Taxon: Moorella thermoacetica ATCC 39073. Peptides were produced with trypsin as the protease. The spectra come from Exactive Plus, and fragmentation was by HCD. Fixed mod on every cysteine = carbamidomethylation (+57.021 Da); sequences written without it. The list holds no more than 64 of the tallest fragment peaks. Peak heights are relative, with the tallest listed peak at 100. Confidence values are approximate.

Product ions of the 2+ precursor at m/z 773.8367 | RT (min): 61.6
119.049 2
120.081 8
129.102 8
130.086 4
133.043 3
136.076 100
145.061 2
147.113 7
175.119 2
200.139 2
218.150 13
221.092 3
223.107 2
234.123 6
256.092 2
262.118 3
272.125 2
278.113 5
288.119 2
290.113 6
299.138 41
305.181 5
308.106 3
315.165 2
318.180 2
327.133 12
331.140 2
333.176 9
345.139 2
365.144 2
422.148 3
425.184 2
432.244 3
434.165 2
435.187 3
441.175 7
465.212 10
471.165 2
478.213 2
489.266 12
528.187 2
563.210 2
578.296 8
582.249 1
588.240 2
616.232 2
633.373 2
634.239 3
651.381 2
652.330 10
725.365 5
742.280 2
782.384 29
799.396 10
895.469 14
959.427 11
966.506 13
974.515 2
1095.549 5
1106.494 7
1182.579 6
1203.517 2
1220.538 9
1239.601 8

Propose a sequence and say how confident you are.
YYNFCFYGVDAK
ID confidence: 0.99

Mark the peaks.
120.081: imm. F
129.102: y1-18
130.086: y1-17
133.043: imm. C(cam)
136.076: imm. Y
147.113: y1
200.139: y2-18
218.150: y2
221.092: int. YG
234.123: int. NF-28
262.118: int. NF
272.125: int. GVD
278.113: int. YN
299.138: a2
308.106: int. FC
315.165: y3-18
327.133: b2
333.176: y3
422.148: int. NFC
425.184: int. YNF
432.244: y4
435.187: int. YGVD
441.175: b3
471.165: int. CFY
489.266: y5
528.187: int. CFYG
588.240: b4
652.330: y6
799.396: y7
959.427: y8
1106.494: y9
1203.517: y10-17
1220.538: y10
Likely interfering peptide: GSYGSEALGFLCSAK (2+, m/z 773.86): b2 145.061, y3 305.181, b4 365.144, y4 465.212, y5 578.296, y6 725.365, y7 782.384, y8 895.469, y9 966.506, y10 1095.549, y11 1182.579, y12 1239.601